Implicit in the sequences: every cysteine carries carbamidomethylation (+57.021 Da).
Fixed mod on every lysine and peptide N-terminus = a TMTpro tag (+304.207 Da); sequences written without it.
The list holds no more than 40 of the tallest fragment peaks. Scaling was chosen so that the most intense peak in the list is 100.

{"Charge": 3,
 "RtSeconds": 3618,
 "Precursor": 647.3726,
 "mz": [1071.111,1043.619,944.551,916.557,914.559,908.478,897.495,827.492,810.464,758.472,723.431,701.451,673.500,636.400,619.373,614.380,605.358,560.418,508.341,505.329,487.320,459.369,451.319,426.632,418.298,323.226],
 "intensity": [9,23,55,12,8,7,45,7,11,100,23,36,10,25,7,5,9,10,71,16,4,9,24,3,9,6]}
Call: LSPVGWVSSSQGK
Match probability: 0.99
Competing matches: -
Modifications: only the fixed ones; Elemental formula: C75[13C]14H144N18[15N]4O25; Theoretical neutral mass: 1939.1024 Da; Mass error: -3.3 ppm; Intensity explained: 85%; Bond coverage: 11 of 12; Protein: Cdc42 effector protein 1 (CDC42EP1, Q00587); Location: 18-30
Fragment ions:
418.298 → b1+
451.319 → y1+
487.320 → b2-H2O+
505.329 → b2+
508.341 → y2+
619.373 → y3-NH3+
636.400 → y3+
701.451 → b4+
723.431 → y4+
758.472 → b5+
810.464 → y5+
897.495 → y6+
916.557 → a6+
944.551 → b6+
1043.619 → b7+

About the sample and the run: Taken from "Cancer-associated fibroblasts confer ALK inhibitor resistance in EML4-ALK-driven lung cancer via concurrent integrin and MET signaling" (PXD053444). organism=Homo sapiens. Sample conditions: run type: fraction series; extract: whole proteome (no phospho-enrichment); tmt channels: vehicle (DMSO) or ALK inhibitor (AL1), monoculture or coculture with fibroblasts, 4 replicates each; fraction: 03. For digestion, trypsin was used. Spectrometer: Q Exactive.